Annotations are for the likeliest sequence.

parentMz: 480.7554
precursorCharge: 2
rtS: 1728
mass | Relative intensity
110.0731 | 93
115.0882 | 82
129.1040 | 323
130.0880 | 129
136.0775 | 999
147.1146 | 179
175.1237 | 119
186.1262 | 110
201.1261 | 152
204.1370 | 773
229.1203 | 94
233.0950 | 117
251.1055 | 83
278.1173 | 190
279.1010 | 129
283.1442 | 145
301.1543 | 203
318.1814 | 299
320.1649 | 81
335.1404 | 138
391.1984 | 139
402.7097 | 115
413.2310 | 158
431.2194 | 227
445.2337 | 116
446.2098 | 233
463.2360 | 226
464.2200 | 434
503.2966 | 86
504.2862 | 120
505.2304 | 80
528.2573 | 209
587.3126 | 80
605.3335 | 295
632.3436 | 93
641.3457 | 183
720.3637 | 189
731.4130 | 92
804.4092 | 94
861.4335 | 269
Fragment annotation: 136.08: imm(Y) | 129.10: a2 | 861.43: y7 | 431.22: y7++ | 528.26: y4 | 641.35: y5 | 413.23: y3 | 175.12: y1 | 402.71: y6++ | 804.41: y6 | 110.07: imm(H) | 320.16: b3
Putative peptide: VGYLDHTR (high, 99%)
Modifications: none | Elemental formula: C42H65N13O13 | Protein: ATP-binding protein (KIJ12_01820, A0A9Q3XSH8) | Protein positions: 172-179 | Residues the ladder does not order: H6-T7

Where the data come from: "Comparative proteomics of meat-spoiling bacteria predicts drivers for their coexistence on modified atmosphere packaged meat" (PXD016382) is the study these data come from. The sample: material: bacterial cells; medium: meat simulation medium; time: exponential growth phase. Proteins were cut into peptides with trypsin. Setup: Q Exactive HF-X, HCD.